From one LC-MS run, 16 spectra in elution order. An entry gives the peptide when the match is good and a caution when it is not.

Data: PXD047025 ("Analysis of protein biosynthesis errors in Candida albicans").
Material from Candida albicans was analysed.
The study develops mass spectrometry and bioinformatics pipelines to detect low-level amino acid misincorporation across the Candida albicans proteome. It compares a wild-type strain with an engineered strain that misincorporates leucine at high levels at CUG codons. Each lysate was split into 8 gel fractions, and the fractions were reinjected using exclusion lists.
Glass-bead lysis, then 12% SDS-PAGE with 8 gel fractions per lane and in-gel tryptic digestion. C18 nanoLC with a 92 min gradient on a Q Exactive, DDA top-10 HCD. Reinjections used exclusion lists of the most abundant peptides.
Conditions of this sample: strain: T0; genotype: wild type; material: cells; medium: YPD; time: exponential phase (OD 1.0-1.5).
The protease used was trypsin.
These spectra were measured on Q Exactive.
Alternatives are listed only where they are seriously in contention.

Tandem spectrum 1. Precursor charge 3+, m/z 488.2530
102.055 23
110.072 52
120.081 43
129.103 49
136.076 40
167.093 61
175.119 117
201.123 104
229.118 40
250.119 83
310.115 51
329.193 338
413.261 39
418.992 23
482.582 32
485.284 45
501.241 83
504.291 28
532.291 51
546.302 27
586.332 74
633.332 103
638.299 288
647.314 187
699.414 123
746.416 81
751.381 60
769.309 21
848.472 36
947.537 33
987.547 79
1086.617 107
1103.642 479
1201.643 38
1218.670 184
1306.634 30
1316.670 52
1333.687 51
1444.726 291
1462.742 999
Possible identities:
1) EDDVRD(+57.02)FVVRR [75%]
2) something unlisted [25%]
Annotated peaks: {"y1": 175.119, "y6": 848.472, "y8": 1103.642, "y9": 1218.670, "y10": 1333.687, "y3-NH3": 413.261, "y7-NH3": 987.547, "y8-NH3": 1086.617, "y9-NH3": 1201.643, "y10-NH3": 1316.670, "b6-H2O": 769.309, "a1": 102.055, "precursor": 1462.742, "Imm-F": 120.081}

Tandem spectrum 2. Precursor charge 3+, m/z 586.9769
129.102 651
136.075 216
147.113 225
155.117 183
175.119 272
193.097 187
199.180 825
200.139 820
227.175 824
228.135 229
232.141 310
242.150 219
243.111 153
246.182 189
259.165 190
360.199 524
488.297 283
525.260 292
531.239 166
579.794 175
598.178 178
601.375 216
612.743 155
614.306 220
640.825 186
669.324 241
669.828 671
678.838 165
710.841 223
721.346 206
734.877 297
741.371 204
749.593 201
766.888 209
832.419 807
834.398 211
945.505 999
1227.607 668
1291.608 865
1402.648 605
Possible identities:
1) LLIQNQD(+57.02)EM(+15.99)IKQGR [40%]
2) LLIQNQDE(+57.02)M(+15.99)IKQGR [35%]
3) something unlisted [25%]
Annotated peaks (first sequence): {"y1": 175.119, "y2": 232.141, "y3": 360.199, "y4": 488.297, "y5": 601.375, "y8 2+": 525.260, "y10": 1291.608, "y12 2+": 766.888, "b2": 227.175, "y10-CH4SO": 1227.607, "y11-NH3": 1402.648, "y12-CH4SO 2+": 734.877, "a2": 199.180}

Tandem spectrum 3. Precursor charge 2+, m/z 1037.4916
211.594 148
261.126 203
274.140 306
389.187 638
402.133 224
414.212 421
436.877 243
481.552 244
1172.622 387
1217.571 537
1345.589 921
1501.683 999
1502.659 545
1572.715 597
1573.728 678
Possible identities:
1) LM(+15.99)QLAGVED(+57.02)VYTSSSGSTR [20%]
2) LM(+15.99)QLAGVE(+57.02)DVYTSSSGSTR [15%]
3) something unlisted [65%]
Annotated peaks (first sequence): {"y12": 1345.589, "y14": 1501.683, "y15": 1572.715, "b2": 261.126, "b3": 389.187, "y15 M+1": 1573.728}

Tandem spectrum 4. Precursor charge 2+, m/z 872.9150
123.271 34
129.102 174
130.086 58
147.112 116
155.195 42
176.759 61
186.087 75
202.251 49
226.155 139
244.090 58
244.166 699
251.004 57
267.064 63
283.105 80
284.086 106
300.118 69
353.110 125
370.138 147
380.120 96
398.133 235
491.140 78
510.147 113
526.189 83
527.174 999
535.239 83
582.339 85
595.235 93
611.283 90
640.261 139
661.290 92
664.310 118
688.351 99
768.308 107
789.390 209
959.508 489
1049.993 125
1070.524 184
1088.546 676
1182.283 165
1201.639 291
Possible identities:
1) QGDNEIEGLTDT(+27.99)TVPK [45%]
2) QGDNEIEGLTDTT(+27.99)VPK [40%]
3) something unlisted [15%]
Annotated peaks (first sequence): {"y1": 147.112, "y2": 244.166, "y6": 688.351, "y7": 789.390, "y9": 959.508, "y10": 1088.546, "y11": 1201.639, "b2": 186.087, "y1-H2O": 129.102, "y1-NH3": 130.086, "y2-H2O": 226.155, "b3-H2O": 283.105, "b3-NH3": 284.086, "b4-NH3": 398.133, "b5-H2O": 526.189, "b5-NH3": 527.174, "b6-NH3": 640.261, "b7-H2O": 768.308}

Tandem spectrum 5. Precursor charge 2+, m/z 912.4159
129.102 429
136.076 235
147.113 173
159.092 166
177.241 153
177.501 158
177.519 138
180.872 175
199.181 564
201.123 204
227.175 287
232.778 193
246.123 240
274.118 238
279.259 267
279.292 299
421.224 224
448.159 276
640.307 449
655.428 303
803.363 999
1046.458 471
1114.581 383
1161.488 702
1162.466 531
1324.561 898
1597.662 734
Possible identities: no reliable match

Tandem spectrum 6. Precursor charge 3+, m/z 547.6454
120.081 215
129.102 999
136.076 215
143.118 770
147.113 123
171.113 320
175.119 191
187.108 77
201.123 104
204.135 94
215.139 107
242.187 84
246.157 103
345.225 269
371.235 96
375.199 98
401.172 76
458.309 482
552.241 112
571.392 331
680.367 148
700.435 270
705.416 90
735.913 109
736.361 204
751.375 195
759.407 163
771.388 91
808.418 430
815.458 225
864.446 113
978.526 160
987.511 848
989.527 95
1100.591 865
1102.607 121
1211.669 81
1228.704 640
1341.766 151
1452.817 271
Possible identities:
1) AVELKID(+57.02)DELLVAR [70%]
2) something unlisted [30%]
Annotated peaks: {"y1": 175.119, "y2": 246.157, "y3": 345.225, "y4": 458.309, "y5": 571.392, "y6": 700.435, "y7": 815.458, "y8": 987.511, "y9": 1100.591, "y11": 1341.766, "y12 2+": 735.913, "b2": 171.113, "y10-NH3": 1211.669, "y12-H2O": 1452.817, "a2": 143.118, "internal LK": 242.187}

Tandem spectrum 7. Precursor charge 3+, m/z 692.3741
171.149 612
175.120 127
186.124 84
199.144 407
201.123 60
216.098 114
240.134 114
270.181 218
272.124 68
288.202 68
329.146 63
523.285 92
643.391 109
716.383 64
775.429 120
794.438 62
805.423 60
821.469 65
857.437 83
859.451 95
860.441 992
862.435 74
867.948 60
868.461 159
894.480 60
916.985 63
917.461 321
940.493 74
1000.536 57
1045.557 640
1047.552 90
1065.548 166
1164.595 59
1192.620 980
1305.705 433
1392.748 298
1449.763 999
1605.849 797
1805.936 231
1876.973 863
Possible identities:
1) VVAAEGVGSLFK(+57.02)GC(+57.02)GANILR [60%]
2) something unlisted [40%]
Annotated peaks: {"y1": 175.120, "y2": 288.202, "y6": 643.391, "y8": 860.441, "y9": 1045.557, "y9 2+": 523.285, "y10": 1192.620, "y11": 1305.705, "y12": 1392.748, "y13": 1449.763, "y15": 1605.849, "y16 2+": 867.948, "y17": 1805.936, "y18": 1876.973, "b2": 199.144, "b3": 270.181, "y13-H2O 2+": 716.383, "y15-H2O 2+": 794.438, "y16-NH3 2+": 859.451, "y17-H2O 2+": 894.480, "a2": 171.149, "internal SL": 201.123, "internal AAE": 272.124, "internal AAEG": 329.146}

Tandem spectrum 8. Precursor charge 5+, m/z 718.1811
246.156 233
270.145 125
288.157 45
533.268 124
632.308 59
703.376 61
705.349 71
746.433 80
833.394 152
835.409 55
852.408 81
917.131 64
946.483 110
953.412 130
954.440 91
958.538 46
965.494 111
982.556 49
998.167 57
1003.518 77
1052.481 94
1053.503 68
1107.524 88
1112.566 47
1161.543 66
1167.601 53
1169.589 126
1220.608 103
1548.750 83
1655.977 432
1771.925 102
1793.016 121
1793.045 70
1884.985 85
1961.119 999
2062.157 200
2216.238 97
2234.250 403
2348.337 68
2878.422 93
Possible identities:
1) GTLEGHN(+0.98)GWVTSLATTPAHPDLLLSGSRDKTLIK [50%]
2) something unlisted [50%]
Annotated peaks: {"y15": 1655.977, "y16": 1793.016, "y18": 1961.119, "y19": 2062.157, "y21": 2234.250, "b9": 953.412, "b10": 1052.481, "y21-H2O": 2216.238, "internal TPA": 270.145, "internal VTS": 288.157}

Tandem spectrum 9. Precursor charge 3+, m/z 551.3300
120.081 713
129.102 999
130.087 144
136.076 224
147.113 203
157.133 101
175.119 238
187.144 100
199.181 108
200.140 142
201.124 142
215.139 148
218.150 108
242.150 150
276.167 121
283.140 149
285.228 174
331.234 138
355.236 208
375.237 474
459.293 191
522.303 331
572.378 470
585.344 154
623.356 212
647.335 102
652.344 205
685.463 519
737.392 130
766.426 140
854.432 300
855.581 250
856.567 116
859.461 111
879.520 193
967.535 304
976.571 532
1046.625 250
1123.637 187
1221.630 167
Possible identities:
1) KAPGQS(+27.99)TVGLLIQLAK [45%]
2) KAPGQST(+27.99)VGLLIQLAK [30%]
3) something unlisted [25%]
Annotated peaks (first sequence): {"y1": 147.113, "y2": 218.150, "y3": 331.234, "y4": 459.293, "y5": 572.378, "y6": 685.463, "b2": 200.140, "b9": 854.432, "y1-H2O": 129.102, "y1-NH3": 130.087, "y2-NH3": 201.124, "internal PGQ": 283.140, "internal LIQ": 355.236}

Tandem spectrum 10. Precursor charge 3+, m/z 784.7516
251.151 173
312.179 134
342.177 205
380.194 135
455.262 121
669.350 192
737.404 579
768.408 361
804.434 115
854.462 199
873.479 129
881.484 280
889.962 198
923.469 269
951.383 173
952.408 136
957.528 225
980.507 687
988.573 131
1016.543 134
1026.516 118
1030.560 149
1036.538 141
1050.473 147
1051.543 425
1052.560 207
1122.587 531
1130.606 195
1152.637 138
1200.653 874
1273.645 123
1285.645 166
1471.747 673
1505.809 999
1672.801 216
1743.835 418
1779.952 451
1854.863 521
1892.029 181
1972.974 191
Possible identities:
1) IHEAAFVLPTWAD(+57.02)QVLNKKD [15%]
2) IHEAAFVLPTWADQVLNKKD(+57.02) [10%]
3) IHEAAFVLPTWADQVLNK(+57.02)KD [5%]
4) IHEAAFVLPTWADQVLNKK(+57.02)D [5%]
5) something unlisted [65%]
Annotated peaks (first sequence): {"y8": 1016.543, "y10": 1273.645, "y12": 1471.747, "y18 2+": 1051.543, "b2": 251.151, "b3": 380.194, "b7": 768.408, "b8": 881.484, "internal QVLN": 455.262}

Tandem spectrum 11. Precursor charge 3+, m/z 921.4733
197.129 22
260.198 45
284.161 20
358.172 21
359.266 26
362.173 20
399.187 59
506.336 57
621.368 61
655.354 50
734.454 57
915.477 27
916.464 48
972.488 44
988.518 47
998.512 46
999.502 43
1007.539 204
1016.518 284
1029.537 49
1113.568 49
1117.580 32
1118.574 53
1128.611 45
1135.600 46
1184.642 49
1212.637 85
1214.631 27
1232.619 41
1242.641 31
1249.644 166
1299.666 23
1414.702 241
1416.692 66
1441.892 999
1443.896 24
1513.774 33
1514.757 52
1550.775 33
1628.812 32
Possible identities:
1) GN(+0.98)NVIRPYTPVSDVNQSGEIDFVIK [55%]
2) GNN(+0.98)VIRPYTPVSDVNQSGEIDFVIK [40%]
Annotated peaks (first sequence): {"y2": 260.198, "y3": 359.266, "y4": 506.336, "y5": 621.368, "y6": 734.454, "y9": 1007.539, "y10": 1135.600, "y11": 1249.644, "y14": 1550.775, "b6": 655.354, "b8": 915.477, "b9": 1016.518, "b10": 1113.568, "b11": 1212.637, "b12": 1299.666, "b13": 1414.702, "b14": 1513.774, "y10-H2O": 1117.580, "y10-NH3": 1118.574, "y11-NH3": 1232.619, "b9-H2O": 998.512, "b9-NH3": 999.502, "a9": 988.518, "a11": 1184.642, "internal PV": 197.129, "internal PVS": 284.161, "internal PYT": 362.173, "internal PVSD": 399.187}

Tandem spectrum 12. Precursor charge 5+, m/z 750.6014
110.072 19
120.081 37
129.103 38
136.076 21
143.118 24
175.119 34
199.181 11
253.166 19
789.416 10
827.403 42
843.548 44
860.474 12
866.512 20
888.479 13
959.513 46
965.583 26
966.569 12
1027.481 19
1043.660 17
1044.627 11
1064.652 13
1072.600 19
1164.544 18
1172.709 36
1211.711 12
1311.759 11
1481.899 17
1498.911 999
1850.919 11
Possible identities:
1) LMSRPFGVALLIAGVDKEKGPQLYHAEPSGTFYR with an M+1 precursor [90%]
Annotated peaks: {"y1": 175.119, "y7": 827.403, "y9": 1027.481, "y10": 1164.544, "y16": 1850.919, "b7": 789.416, "b8": 888.479, "b9": 959.513, "b10": 1072.600, "Imm-H": 110.072, "Imm-F": 120.081, "Imm-Y": 136.076}

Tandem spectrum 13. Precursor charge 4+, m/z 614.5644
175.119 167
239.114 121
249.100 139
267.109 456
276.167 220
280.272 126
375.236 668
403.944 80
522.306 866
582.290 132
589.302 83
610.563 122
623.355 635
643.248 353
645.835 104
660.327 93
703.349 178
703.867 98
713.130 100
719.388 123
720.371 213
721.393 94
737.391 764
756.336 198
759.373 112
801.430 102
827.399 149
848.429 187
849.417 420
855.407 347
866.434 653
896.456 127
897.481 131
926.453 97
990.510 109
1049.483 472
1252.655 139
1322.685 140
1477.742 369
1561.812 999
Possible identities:
1) HEGGFDLVH(+57.02)IKDALENTFVTR [70%]
2) something unlisted [30%]
Annotated peaks: {"y1": 175.119, "y2": 276.167, "y3": 375.236, "y4": 522.306, "y5": 623.355, "y6": 737.391, "y7": 866.434, "b2": 267.109, "b6": 643.248, "b7": 756.336, "b8": 855.407, "b9": 1049.483, "b11 2+": 645.835, "b12 2+": 703.349, "y6-H2O": 719.388, "y6-NH3": 720.371, "y7-H2O": 848.429, "y7-NH3": 849.417, "b2-H2O": 249.100, "a2": 239.114}

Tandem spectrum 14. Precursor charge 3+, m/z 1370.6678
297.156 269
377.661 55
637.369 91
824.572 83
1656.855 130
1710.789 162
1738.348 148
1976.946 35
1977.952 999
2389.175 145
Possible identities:
1) PAQLQVNTDYFTLNN(+0.98)GNKIPAVGLGTWQATNEDEAYR [35%]
2) PAQLQVNTDYFTLNNGN(+0.98)KIPAVGLGTWQATNEDEAYR [5%]
3) PAQLQVNTDYFTLN(+0.98)NGNKIPAVGLGTWQATNEDEAYR [5%]
4) PAQLQVN(+0.98)TDYFTLNNGNKIPAVGLGTWQATNEDEAYR [5%]
5) something unlisted [50%]
Annotated peaks (first sequence): {"y15": 1710.789, "y18": 1977.952, "b3": 297.156, "b6": 637.369}

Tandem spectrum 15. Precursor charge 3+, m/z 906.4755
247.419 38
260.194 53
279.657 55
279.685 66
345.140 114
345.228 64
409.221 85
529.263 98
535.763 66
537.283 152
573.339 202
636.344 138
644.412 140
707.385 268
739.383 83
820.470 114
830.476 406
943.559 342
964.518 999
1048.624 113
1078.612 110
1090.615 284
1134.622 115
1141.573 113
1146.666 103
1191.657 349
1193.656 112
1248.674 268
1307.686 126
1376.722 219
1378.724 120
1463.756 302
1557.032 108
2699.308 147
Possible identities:
1) TAD(+57.02)LAAGQWVAISGAGGGLGSLAVQYAR [60%]
2) (+57.02)-TADLAAGQWVAISGAGGGLGSLAVQYAR [15%]
3) something unlisted [25%]
Annotated peaks (first sequence): {"y3": 409.221, "y4": 537.283, "y5": 636.344, "y6": 707.385, "y7": 820.470, "y9": 964.518, "y11": 1134.622, "y12": 1191.657, "y13": 1248.674, "y15": 1376.722, "y16": 1463.756, "b3": 345.140, "b5": 529.263, "b11": 1141.573}

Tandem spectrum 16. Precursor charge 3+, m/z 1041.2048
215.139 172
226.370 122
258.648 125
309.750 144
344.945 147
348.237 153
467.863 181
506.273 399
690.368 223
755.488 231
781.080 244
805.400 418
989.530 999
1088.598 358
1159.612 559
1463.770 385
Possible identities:
1) ELASGLSFPIGFKN(+0.98)GTDGGLAVALDAVQASSK [60%]
2) something unlisted [40%]
Annotated peaks: {"y7": 690.368, "y10": 989.530, "y11": 1088.598, "y12": 1159.612, "b8": 805.400, "a2": 215.139}